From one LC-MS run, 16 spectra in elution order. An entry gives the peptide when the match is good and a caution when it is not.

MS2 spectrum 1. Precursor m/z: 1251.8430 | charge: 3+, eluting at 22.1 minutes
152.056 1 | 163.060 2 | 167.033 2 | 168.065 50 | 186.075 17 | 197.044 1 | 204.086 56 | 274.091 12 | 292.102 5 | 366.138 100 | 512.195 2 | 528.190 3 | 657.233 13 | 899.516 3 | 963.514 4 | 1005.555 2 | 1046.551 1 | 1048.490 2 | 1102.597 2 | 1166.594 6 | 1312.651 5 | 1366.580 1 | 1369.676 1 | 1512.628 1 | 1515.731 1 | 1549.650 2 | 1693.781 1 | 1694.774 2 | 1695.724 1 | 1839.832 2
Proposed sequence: unidentified

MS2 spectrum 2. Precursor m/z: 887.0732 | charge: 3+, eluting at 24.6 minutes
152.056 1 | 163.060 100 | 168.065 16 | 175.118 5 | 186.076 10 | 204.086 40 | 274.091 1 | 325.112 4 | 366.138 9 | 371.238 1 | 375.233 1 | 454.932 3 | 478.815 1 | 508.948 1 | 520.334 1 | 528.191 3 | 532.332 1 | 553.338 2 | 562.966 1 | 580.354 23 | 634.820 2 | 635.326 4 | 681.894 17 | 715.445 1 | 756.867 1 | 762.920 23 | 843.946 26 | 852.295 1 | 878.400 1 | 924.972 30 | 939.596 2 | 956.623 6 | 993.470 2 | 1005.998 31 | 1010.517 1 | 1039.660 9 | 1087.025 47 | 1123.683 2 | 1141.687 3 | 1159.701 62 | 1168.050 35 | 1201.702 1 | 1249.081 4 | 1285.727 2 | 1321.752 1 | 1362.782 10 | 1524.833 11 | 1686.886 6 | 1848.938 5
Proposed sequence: KLLN[Glycan:HexNAc2Hex8]LTVR
Est. probability: 0.90
Molecular formula: C107H187N15O61
Stretches of unproven order: K1-L2, L3-L5, T6-V7
Ions assigned: 1159.701 Y1, 204.086 HexNAc, 924.972 Y5 2+, 843.946 Y4 2+, 580.354 Y1 2+, 762.920 Y3 2+, 681.894 Y2 2+, 168.065 HexNAc-2H2O, 1524.833 Y3, 186.076 HexNAc-H2O, 1362.782 Y2, 366.138 HexHexNAc, 1686.886 Y4, 956.623 Y0, 1848.938 Y5, 175.118 y1, 454.932 Y2 3+, 528.191 Hex2HexNAc, 508.948 Y3 3+, 715.445 y6, 478.815 Y0 2+, 375.233 y3, 562.966 Y4 3+

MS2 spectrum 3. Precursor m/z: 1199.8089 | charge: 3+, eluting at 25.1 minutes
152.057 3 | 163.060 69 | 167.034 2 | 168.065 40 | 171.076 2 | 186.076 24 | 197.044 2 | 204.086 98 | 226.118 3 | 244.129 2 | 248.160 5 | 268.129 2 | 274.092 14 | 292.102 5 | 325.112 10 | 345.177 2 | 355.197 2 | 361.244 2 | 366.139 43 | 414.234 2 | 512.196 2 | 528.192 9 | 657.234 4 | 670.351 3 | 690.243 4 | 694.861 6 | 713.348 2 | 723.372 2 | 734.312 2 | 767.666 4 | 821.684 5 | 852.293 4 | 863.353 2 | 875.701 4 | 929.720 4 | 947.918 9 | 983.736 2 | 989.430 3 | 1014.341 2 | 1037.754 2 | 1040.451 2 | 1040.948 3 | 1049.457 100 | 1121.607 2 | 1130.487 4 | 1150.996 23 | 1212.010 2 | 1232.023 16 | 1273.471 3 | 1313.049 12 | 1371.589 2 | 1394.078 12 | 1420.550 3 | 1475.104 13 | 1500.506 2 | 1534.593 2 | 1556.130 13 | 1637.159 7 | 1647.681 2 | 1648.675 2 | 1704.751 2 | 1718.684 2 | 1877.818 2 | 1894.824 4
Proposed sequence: KDTC[Carbamidomethyl]TQEC[Carbamidomethyl]SYFNITK with an N-glycan of about 1703 Da, composition not settled
Est. probability: 0.90
Ions assigned: 1049.457 Y1 2+, 204.086 HexNAc, 366.139 HexHexNAc, 168.065 HexNAc-2H2O, 186.076 HexNAc-H2O, 1150.996 Y2 2+, 1232.023 Y3 2+, 1313.049 Y4 2+, 1394.078 Y5 2+, 947.918 Y0 2+, 528.192 Hex2HexNAc, 821.684 Y3 3+, 248.160 y2, 875.701 Y4 3+, 1894.824 Y0, 767.666 Y2 3+, 929.720 Y5 3+, 1273.471 b10, 1420.550 b11, 226.118 b2-H2O, 512.196 b8 2+, 863.353 b7, 1534.593 b12, 1648.675 b13 M+1, 244.129 b2, 1647.681 b13, 361.244 y3, 345.177 b3, 734.312 b6

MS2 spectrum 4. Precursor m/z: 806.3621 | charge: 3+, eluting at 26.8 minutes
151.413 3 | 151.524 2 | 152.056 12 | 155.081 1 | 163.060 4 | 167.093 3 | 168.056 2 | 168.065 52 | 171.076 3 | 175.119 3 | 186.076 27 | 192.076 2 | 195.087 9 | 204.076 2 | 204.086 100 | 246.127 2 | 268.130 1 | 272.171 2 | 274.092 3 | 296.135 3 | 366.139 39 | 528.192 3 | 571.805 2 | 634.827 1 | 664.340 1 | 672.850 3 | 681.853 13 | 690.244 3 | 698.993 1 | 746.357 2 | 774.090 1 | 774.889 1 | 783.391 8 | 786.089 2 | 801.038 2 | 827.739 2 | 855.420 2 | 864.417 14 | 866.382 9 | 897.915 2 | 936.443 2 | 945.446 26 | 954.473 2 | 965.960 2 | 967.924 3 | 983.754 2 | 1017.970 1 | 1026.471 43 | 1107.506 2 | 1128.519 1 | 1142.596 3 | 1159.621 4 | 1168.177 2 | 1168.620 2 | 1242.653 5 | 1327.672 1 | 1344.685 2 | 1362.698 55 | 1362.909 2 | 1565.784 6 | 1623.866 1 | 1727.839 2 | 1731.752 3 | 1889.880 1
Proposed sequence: GHTLTLNFTR carrying about 1257 Da of N-glycan of unsettled composition
Est. probability: 0.90
Ions assigned: 204.086 HexNAc, 1362.698 Y1, 168.065 HexNAc-2H2O, 1026.471 Y5 2+, 366.139 HexHexNAc, 186.076 HexNAc-H2O, 945.446 Y4 2+, 864.417 Y3 2+, 681.853 Y1 2+, 195.087 b2, 783.391 Y2 2+, 1565.784 Y2, 1159.621 Y0, 528.192 Hex2HexNAc, 175.119 y1, 296.135 b3, 167.093 a2, 1727.839 Y3, 1889.880 Y4

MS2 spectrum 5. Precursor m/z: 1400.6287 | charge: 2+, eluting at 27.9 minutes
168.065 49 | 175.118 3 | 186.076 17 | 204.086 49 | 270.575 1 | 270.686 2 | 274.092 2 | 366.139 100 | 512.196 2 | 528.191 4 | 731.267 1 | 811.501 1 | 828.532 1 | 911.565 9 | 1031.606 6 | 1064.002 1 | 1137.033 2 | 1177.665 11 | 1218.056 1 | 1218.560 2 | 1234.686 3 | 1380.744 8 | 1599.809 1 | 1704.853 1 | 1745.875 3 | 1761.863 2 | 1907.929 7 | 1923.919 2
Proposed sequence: no reliable match

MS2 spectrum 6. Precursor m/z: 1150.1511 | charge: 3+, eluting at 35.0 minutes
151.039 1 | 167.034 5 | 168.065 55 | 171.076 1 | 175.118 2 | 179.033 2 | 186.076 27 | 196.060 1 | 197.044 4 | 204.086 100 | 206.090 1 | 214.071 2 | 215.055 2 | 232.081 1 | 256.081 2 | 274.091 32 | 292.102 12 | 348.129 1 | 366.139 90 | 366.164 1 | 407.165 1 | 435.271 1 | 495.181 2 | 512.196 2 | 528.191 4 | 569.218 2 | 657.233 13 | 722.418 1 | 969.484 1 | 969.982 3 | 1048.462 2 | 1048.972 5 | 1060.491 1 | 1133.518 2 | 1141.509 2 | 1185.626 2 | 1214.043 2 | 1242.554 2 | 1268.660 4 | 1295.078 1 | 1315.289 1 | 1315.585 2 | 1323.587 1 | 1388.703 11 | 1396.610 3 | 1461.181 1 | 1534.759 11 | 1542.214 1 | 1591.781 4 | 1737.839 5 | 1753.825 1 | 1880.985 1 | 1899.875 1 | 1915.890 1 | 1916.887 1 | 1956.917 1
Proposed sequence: SYN[Glycan:HexNAc5Hex5Fuc1NeuAc1]VTSVLFR
Est. probability: 0.90
Molecular formula: C141H226N20O78
Stretches of unproven order: S1-V4, T5-V7, L8-F9
Ions assigned: 204.086 HexNAc, 366.139 HexHexNAc, 168.065 HexNAc-2H2O, 274.091 NeuAc-H2O, 186.076 HexNAc-H2O, 657.233 HexHexNAcNeuAc, 292.102 NeuAc, 1534.759 Y1+Fuc, 1388.703 Y1, 1737.839 Y2+Fuc, 1591.781 Y2, 528.191 Hex2HexNAc, 175.118 y1, 512.196 HexHexNAcFuc, 1185.626 Y0, 1916.887 Y4 M+1, 435.271 y3, 1753.825 Y3, 1915.890 Y4, 722.418 y6

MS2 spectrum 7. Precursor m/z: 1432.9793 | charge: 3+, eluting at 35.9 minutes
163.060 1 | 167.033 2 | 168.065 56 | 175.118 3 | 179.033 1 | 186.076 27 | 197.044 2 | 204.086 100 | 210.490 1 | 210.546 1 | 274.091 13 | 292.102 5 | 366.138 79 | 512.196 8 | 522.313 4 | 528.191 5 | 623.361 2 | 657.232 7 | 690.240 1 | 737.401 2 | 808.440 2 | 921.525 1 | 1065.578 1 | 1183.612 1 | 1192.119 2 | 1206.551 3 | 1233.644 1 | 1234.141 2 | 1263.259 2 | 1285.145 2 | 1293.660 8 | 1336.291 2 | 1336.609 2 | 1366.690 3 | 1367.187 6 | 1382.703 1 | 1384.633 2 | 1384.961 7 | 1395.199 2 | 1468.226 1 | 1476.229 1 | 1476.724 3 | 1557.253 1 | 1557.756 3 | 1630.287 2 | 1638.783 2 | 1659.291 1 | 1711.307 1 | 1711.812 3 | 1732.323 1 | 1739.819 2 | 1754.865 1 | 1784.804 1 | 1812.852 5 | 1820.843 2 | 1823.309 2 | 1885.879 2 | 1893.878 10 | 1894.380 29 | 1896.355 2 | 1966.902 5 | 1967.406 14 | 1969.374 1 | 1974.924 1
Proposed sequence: LGLSFNSISAVDNGSLANTPHLR, glycosylated (about 1914 Da of glycan, composition uncertain)
Est. probability: 0.90
Ions assigned: 204.086 HexNAc, 366.138 HexHexNAc, 168.065 HexNAc-2H2O, 186.076 HexNAc-H2O, 274.091 NeuAc-H2O, 1293.660 Y1 2+, 657.232 HexHexNAcNeuAc, 292.102 NeuAc, 528.191 Hex2HexNAc, 522.313 y4, 1557.756 Y4 2+ M+1, 1476.724 Y3 2+ M+1, 175.118 y1, 1192.119 Y0 2+, 623.361 y5, 1395.199 Y2 2+, 808.440 y7, 737.401 y6, 1557.253 Y4 2+, 1065.578 y10, 1476.229 Y3 2+, 921.525 y8

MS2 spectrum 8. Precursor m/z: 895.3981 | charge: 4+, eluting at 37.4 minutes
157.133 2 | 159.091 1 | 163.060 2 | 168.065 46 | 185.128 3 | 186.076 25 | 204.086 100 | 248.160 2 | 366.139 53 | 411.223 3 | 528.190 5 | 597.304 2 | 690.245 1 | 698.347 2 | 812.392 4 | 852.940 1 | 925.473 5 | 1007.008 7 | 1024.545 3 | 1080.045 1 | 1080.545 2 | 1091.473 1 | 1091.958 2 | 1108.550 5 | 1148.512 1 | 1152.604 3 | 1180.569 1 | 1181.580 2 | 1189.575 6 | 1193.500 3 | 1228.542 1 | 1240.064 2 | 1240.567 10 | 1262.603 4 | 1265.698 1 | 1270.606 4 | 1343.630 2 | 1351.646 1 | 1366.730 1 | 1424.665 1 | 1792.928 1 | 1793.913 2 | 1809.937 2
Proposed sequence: LN[Glycan:HexNAc4Hex5Fuc1]DTTLQVLNTWYTK
Est. probability: 0.90
Molecular formula: C150H240N24O75
Stretches of unproven order: L1-T4, T14-K15
Ions assigned: 204.086 HexNAc, 366.139 HexHexNAc, 168.065 HexNAc-2H2O, 186.076 HexNAc-H2O, 1007.008 Y1 2+, 1189.575 Y3 2+, 925.473 y7, 528.190 Hex2HexNAc, 1108.550 Y2 2+, 1270.606 Y4 2+, 812.392 y6, 1152.604 y9, 1024.545 y8, 411.223 y3, 1181.580 Y2+Fuc 2+, 1809.937 Y0, 698.347 y5, 1080.545 Y1+Fuc 2+ M+1, 248.160 y2, 597.304 y4, 1351.646 Y5 2+, 159.091 immonium W, 1265.698 y10, 1080.045 Y1+Fuc 2+, 1366.730 y11

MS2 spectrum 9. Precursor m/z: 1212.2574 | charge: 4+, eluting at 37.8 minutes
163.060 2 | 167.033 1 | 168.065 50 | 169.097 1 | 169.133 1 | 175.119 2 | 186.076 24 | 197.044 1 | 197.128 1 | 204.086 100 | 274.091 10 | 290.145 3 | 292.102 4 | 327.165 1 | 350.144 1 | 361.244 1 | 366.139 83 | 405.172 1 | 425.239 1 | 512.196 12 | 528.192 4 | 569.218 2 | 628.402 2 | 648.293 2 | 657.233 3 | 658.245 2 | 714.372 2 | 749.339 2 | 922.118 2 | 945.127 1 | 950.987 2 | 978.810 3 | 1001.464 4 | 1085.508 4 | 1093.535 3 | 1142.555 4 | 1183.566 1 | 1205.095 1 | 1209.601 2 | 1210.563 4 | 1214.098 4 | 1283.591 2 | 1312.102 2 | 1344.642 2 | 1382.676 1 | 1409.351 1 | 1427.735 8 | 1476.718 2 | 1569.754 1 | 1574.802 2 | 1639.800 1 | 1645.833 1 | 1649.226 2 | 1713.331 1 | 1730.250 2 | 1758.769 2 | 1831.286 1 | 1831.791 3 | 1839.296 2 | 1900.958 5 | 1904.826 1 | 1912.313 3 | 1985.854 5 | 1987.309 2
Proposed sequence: SLGSGGSVSQLFSN[Glycan:HexNAc6Hex6Fuc1NeuAc1]FTGSVDDR via the M+1 peak
Est. probability: 0.90
Molecular formula: C194H310N34O108
Stretches of unproven order: S1-F15, G17-V19
Ions assigned: 204.086 HexNAc, 366.139 HexHexNAc, 168.065 HexNAc-2H2O, 186.076 HexNAc-H2O, 512.196 HexHexNAcFuc, 274.091 NeuAc-H2O, 1210.563 Y1 2+, 528.192 Hex2HexNAc, 292.102 NeuAc, 657.233 HexHexNAcNeuAc, 290.145 y2, 648.293 y6, 175.119 y1, 749.339 y7, 1283.591 Y1+Fuc 2+, 1312.102 Y2 2+, 405.172 y3, 327.165 b4-H2O, 1569.754 b16

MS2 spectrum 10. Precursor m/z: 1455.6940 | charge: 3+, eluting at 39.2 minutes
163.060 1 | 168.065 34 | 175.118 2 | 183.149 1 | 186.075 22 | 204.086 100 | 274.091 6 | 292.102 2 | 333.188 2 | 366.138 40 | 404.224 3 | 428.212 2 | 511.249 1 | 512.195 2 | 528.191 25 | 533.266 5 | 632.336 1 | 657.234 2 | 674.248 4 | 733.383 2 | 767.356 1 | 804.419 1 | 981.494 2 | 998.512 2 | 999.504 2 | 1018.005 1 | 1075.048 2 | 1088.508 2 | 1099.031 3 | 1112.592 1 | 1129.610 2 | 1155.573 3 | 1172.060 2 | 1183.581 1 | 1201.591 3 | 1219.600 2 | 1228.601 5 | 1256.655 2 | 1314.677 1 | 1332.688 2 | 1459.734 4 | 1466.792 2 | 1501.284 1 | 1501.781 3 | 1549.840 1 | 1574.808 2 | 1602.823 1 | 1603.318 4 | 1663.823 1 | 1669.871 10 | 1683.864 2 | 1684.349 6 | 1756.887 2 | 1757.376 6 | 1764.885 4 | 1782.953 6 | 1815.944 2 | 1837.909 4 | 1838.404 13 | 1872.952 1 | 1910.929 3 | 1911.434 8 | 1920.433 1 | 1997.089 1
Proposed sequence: unidentified

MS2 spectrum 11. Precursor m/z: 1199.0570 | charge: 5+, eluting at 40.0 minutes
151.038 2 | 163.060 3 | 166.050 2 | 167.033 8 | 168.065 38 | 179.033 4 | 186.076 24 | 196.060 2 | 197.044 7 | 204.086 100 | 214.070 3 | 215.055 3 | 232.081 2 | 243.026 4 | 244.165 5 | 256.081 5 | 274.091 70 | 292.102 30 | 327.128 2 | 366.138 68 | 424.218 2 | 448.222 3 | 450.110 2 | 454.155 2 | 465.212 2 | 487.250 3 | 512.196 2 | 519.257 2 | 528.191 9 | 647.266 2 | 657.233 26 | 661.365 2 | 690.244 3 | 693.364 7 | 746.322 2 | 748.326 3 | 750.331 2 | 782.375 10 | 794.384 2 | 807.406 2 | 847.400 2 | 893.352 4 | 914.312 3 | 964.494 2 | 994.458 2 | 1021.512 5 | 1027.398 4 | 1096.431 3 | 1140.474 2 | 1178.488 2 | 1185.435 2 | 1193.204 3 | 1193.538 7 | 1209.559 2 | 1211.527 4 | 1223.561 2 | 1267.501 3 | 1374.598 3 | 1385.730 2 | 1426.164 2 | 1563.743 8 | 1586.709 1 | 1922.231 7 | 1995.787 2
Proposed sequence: no reliable match

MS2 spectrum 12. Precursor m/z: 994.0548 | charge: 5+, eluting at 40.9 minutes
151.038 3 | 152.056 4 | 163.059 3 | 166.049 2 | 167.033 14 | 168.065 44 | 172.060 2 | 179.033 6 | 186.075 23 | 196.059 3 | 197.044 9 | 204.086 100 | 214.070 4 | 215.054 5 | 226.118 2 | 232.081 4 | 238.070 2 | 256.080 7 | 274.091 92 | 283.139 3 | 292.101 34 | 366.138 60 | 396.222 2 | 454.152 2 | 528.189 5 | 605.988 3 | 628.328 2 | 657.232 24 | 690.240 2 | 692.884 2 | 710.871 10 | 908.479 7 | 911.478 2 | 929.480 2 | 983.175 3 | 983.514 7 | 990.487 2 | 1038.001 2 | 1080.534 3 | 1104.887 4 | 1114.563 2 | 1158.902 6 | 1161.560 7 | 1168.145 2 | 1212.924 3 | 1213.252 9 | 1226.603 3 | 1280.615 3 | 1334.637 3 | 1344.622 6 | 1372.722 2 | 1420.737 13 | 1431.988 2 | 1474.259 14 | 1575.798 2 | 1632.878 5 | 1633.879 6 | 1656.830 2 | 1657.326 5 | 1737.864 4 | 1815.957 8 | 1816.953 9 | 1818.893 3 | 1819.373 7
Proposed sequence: no reliable match

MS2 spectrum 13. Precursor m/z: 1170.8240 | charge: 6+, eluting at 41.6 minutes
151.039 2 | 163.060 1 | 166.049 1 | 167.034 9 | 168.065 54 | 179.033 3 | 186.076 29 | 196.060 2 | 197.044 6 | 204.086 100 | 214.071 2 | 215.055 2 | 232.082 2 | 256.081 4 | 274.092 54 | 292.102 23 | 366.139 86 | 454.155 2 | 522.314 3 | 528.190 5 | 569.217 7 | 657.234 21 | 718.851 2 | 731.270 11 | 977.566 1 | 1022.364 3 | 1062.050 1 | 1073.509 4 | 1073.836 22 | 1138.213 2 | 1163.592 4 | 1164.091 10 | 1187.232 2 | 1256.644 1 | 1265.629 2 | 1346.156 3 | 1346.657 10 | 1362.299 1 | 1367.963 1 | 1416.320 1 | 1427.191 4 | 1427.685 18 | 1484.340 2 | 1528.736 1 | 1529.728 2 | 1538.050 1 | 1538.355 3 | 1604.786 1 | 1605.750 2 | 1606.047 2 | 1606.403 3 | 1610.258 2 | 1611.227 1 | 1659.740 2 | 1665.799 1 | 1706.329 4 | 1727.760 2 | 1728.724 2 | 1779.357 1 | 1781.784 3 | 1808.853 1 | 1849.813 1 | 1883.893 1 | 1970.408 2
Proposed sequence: unidentified

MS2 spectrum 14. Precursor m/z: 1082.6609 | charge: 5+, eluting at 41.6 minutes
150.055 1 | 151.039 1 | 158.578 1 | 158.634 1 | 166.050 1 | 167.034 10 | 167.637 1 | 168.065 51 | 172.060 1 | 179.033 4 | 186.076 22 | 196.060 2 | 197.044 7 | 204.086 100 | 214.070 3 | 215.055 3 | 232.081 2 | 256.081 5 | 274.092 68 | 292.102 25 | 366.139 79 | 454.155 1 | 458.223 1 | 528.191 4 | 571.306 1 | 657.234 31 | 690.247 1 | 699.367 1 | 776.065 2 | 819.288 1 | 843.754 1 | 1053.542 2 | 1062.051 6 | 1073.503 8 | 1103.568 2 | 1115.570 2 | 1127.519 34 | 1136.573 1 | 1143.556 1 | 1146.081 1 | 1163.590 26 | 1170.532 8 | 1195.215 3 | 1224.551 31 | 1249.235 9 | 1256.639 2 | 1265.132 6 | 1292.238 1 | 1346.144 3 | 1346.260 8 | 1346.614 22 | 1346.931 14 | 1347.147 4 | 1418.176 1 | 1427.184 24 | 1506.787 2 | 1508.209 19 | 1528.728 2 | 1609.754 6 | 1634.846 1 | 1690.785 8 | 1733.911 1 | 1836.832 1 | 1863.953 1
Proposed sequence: VDKDLQSLEDILHQVENK with an N-glycan of about 3285 Da, composition not settled, taking the precursor as the M+1 isotope peak
Est. probability: 0.90
Ions assigned: 204.086 HexNAc, 366.139 HexHexNAc, 274.092 NeuAc-H2O, 168.065 HexNAc-2H2O, 657.234 HexHexNAcNeuAc, 1163.590 Y1 2+, 292.102 NeuAc, 1427.184 Y4 2+, 186.076 HexNAc-H2O, 1508.209 Y5 2+, 1265.132 Y2 2+, 1062.051 Y0 2+, 528.191 Hex2HexNAc, 1346.144 Y3 2+, 776.065 Y1 3+, 1256.639 b11, 1506.787 b13, 1143.556 b10, 458.223 b4, 843.754 Y2 3+, 571.306 b5, 699.367 b6, 1634.846 b14, 1733.911 b15

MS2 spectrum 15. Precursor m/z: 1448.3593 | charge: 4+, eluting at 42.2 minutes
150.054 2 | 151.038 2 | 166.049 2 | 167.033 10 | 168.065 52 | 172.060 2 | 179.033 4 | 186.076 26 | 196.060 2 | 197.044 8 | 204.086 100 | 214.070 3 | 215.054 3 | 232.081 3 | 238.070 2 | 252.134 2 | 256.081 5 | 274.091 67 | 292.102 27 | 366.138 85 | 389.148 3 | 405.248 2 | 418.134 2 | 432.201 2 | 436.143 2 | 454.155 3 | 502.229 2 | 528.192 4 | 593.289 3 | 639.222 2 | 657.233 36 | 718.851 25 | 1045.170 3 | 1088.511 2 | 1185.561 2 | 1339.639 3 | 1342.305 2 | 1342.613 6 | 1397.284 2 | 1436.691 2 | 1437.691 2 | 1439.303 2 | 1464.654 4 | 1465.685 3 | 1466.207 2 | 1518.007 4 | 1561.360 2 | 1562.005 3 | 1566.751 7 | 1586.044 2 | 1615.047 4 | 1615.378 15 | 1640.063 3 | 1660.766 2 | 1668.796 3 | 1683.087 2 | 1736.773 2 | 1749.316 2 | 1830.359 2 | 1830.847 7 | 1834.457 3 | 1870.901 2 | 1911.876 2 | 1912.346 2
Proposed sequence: none found

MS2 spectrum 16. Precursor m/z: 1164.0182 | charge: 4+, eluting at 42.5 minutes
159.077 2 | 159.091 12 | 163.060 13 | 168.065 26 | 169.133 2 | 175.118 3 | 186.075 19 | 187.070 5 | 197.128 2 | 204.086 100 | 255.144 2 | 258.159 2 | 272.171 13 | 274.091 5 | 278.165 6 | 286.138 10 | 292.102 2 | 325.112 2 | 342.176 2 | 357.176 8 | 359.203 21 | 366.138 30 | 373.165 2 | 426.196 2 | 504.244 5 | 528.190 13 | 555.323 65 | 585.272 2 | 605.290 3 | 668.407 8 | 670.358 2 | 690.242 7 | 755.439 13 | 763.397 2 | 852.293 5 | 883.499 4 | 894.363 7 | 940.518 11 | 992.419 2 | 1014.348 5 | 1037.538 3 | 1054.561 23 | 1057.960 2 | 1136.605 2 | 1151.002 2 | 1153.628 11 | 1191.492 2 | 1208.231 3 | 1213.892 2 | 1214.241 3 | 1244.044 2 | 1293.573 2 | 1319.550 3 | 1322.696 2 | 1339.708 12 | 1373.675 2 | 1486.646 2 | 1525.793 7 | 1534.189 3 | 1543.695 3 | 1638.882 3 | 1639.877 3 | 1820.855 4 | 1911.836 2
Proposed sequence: not identified

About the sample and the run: Peptides were generated by digestion with trypsin. Precursors were fragmented using HCD.